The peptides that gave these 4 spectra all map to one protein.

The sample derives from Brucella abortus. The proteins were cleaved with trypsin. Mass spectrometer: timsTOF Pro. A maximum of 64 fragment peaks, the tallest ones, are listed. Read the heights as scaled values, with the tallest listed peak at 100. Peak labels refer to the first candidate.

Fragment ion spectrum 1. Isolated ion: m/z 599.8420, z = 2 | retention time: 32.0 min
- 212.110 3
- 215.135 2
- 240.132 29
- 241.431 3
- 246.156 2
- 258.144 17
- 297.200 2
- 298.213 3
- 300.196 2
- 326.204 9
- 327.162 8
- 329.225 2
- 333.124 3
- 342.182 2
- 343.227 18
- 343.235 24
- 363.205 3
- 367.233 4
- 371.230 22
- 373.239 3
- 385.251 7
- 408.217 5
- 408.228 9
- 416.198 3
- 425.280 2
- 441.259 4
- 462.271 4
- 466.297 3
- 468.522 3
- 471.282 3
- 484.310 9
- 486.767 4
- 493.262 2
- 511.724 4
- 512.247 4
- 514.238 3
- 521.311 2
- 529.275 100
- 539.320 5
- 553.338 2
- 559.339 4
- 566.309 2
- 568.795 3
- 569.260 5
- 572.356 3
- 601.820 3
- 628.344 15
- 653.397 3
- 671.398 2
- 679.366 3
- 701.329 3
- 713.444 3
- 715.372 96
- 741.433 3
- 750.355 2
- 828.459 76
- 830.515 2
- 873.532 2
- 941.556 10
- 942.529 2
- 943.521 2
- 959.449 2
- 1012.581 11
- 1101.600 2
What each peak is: {"246.156": "y2 +AR", "529.275": "y5 +PGE", "628.344": "y6 +V", "715.372": "y7 +S", "828.459": "y8 +I", "941.556": "y9 +I", "471.282": "y9²⁺", "1012.581": "y10 +A", "258.144": "b3 +VSA", "371.230": "b4 +I", "484.310": "b5 +I", "512.247": "y5-NH3", "462.271": "y9-H2O²⁺", "240.132": "b3-H2O", "466.297": "b5-H2O", "553.338": "b6-H2O", "343.235": "a4", "298.213": "internal-AII"}
Match: VSAIISVPGEAR [confident, 99%]

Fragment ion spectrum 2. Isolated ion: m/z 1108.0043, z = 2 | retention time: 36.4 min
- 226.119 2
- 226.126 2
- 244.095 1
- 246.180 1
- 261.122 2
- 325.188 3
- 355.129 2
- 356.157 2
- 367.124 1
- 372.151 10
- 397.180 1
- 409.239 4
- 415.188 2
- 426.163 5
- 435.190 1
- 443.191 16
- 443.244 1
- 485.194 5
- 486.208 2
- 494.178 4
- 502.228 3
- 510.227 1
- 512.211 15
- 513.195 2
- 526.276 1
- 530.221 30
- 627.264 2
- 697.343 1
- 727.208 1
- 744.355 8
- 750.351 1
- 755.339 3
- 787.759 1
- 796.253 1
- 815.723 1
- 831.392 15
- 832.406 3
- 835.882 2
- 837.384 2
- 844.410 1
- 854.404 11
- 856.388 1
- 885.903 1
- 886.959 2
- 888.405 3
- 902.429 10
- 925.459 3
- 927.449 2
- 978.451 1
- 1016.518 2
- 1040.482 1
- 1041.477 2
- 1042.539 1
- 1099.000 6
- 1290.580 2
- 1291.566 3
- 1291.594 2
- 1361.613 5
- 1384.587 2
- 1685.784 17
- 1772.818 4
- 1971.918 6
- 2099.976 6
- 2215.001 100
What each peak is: {"246.180": "y2 +VK", "409.239": "y3 +Y", "744.355": "y6 +GYD", "831.392": "y7 +S", "902.429": "y8 +A", "1290.580": "y11 +DC[Carbamidomethyl]I", "1361.613": "y12 +A", "1685.784": "y15 +PQV", "1772.818": "y16 +S", "1971.918": "y18 +QA", "2099.976": "y19 +Q", "244.095": "b2 +DQ", "372.151": "b3 +Q", "443.191": "b4 +A", "530.221": "b5 +S", "627.264": "b6 +P", "755.339": "b7 +Q", "854.404": "b8 +V", "1040.482": "b10 +AD", "1041.477": "y19-H2O²⁺", "355.129": "b3-NH3", "426.163": "b4-NH3", "512.211": "b5-H2O", "513.195": "b5-NH3", "837.384": "b8-NH3", "502.228": "a5", "1099.000": "parent-H2O²⁺", "2215.001": "parent", "226.119": "internal-PQ", "325.188": "internal-PQV", "1291.594": "y11 isotope"}
Match: DQQASPQVADC[Carbamidomethyl]IASGYDYVK [confident, 99%]

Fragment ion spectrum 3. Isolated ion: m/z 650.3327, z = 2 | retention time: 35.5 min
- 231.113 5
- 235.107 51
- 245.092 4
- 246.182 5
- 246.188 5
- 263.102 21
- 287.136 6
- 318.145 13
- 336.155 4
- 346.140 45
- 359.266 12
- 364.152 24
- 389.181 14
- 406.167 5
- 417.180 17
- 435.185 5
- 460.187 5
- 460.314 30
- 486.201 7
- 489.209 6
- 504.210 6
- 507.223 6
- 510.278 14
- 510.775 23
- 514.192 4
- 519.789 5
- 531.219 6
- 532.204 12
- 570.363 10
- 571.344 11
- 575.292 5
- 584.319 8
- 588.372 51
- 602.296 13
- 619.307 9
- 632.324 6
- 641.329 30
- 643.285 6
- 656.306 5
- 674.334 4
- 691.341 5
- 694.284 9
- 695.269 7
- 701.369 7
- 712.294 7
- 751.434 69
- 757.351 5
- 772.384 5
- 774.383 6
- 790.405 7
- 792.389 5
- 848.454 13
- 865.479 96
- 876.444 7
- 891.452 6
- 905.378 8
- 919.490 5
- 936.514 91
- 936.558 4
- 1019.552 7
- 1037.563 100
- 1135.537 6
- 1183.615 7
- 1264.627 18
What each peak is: {"246.182": "y2 +VK", "359.266": "y3 +L", "460.314": "y4 +T", "588.372": "y5 +Q", "751.434": "y6 +Y", "865.479": "y7 +N", "936.514": "y8 +A", "1037.563": "y9 +T", "263.102": "b2 +DF", "364.152": "b3 +T", "435.185": "b4 +A", "712.294": "b6 +NY", "570.363": "y5-H2O", "571.344": "y5-NH3", "848.454": "y7-NH3", "919.490": "y8-NH3", "1019.552": "y9-H2O", "510.278": "y9-H2O²⁺", "510.775": "y9-NH3²⁺", "245.092": "b2-H2O", "346.140": "b3-H2O", "417.180": "b4-H2O", "531.219": "b5-H2O", "532.204": "b5-NH3", "694.284": "b6-H2O", "695.269": "b6-NH3", "1135.537": "b10-H2O", "235.107": "a2", "336.155": "a3", "641.329": "parent-H2O²⁺", "287.136": "internal-TAN", "507.223": "internal-NYQT"}
Match: DFTANYQTLVK [confident, 99%]

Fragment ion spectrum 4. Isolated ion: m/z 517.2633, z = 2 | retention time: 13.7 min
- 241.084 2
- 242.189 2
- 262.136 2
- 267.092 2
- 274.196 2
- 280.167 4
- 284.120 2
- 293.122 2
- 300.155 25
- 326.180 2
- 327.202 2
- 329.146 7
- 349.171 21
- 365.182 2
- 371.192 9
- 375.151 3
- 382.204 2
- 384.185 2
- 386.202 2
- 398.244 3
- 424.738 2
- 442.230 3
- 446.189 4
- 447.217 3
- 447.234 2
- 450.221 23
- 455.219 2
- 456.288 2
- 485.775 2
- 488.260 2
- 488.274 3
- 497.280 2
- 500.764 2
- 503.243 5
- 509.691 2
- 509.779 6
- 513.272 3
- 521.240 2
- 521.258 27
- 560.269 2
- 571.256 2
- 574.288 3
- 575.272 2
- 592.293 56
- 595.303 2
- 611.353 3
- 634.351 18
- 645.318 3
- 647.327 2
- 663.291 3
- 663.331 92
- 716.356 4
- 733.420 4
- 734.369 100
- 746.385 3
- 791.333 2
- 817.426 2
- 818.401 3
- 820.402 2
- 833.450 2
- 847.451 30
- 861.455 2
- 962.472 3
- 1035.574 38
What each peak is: {"262.136": "y2 +DK", "349.171": "y3 +S", "450.221": "y4 +T", "521.258": "y5 +A", "592.293": "y6 +A", "663.331": "y7 +A", "734.369": "y8 +A", "847.451": "y9 +I", "962.472": "y10 +D", "300.155": "b3 +ADI", "371.192": "b4 +A", "442.230": "b5 +A", "503.243": "y5-H2O", "574.288": "y6-H2O", "575.272": "y6-NH3", "645.318": "y7-H2O", "716.356": "y8-H2O", "327.202": "internal-IAAA", "375.151": "internal-ATSD"}
Match: ADIAAAATSDK [confident, 99%]

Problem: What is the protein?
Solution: Excinuclease ABC subunit A (BruAb1_0841, Q57DS6).

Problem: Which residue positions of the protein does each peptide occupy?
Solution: DFTANYQTLVK (31-41), DQQASPQVADCIASGYDYVK (42-61), ADIAAAATSDK (74-84), VSAIISVPGEAR (96-107).

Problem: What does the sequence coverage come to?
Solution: covered=54; length=137 residues; coverage=39%